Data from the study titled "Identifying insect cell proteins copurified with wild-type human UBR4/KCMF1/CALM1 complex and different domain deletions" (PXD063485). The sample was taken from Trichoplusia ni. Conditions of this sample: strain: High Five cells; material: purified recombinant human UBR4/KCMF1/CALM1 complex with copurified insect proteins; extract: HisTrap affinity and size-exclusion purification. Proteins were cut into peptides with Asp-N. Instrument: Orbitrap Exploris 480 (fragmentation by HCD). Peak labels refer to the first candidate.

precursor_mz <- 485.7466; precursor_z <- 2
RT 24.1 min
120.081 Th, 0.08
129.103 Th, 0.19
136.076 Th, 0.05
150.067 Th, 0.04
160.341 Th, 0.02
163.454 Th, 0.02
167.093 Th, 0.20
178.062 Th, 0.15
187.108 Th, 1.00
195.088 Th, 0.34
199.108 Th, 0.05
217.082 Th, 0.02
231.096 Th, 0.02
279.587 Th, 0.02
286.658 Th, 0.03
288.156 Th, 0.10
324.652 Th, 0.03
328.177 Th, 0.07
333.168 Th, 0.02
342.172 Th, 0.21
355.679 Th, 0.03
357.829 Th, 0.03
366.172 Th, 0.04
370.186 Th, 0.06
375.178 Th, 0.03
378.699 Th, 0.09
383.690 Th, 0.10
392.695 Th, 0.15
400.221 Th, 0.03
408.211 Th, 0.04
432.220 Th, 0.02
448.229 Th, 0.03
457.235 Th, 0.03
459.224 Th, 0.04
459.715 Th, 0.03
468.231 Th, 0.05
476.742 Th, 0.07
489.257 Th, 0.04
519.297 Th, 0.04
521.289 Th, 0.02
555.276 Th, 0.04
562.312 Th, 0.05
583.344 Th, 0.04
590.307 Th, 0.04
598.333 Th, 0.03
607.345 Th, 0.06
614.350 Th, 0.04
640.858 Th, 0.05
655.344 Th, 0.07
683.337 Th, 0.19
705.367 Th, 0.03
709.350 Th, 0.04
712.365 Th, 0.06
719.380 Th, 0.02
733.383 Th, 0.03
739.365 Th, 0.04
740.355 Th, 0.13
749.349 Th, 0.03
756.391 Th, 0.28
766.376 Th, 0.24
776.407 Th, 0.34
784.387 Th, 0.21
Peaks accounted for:
- 120.08: F immonium
- 167.09: a2
- 187.11: y2
- 195.09: b2
- 199.11: internal TP
- 288.16: y3
- 333.17: b6-H2O^2+
- 342.17: b6^2+
- 383.69: b7-H2O^2+
- 392.70: b7^2+
- 408.21: b4
- 432.22: b8-H2O^2+
- 448.23: y8-H2O^2+
- 457.24: y8^2+
- 476.74: precursor-H2O^2+
- 489.26: internal GRFQ
- 555.28: b5
- 655.34: a6
- 683.34: b6
- 719.38: y6
- 756.39: a7
- 766.38: b7-H2O
- 776.41: y7
- 784.39: b7
Call: GHGRFQTPA
Match confidence: 0.99
Runners-up: none
Formula: C42H63N15O12
Calculated monoisotopic mass: 969.4781 Da
Precursor mass error: +0.6 ppm
Intensity explained: 68%
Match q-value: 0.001
Protein match: 60S ribosomal protein L3 (LOC113506956, A0A7E5WYP5)
Protein positions: 375-383
Species: Trichoplusia ni
Order not fixed by the main ion series: P8-A9